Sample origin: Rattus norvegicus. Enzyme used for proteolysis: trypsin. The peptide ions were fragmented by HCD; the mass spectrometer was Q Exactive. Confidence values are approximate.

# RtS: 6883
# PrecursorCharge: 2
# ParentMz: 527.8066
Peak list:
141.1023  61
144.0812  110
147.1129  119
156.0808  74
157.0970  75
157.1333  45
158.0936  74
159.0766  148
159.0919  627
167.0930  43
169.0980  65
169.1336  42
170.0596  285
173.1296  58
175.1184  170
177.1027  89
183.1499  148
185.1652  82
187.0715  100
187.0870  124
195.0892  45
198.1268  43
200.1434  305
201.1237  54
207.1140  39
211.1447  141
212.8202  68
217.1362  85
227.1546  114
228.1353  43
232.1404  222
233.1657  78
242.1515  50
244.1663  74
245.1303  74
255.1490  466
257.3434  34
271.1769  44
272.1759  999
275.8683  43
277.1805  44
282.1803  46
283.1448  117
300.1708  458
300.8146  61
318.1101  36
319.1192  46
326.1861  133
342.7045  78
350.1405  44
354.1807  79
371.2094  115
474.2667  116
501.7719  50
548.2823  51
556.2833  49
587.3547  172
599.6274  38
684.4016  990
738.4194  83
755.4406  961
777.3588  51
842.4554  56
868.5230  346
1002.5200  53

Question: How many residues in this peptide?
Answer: Its length is 9 residues.

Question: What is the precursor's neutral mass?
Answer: Multiplying (m/z − 1.00728) by 2 gives a neutral mass of 1053.599 Da.

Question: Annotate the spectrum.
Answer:
int AP-CO 141.1023
y1-NH3 158.0936
int EG-CO 159.0766
imm(W) 159.0919
int AP 169.0980
y1 175.1184
int PL-CO 183.1499
int EG 187.0715
int PL 211.1447
y2 232.1404
a2 272.1759
int LAP 282.1803
b2 300.1708
y6++ 342.7045
b3 371.2094
y4 474.2667
y5 587.3547
y6 684.4016
y7-NH3 738.4194
y7 755.4406
y8 868.5230

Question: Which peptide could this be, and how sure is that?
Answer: WLAPLLEGR - 99%

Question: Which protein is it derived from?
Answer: Acyl-CoA dehydrogenase family, member 10 (Acad10, A0ABZ3NNP8), residues 779 to 787.

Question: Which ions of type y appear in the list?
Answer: y1, y2, y4, y5, y6, y7 and y8.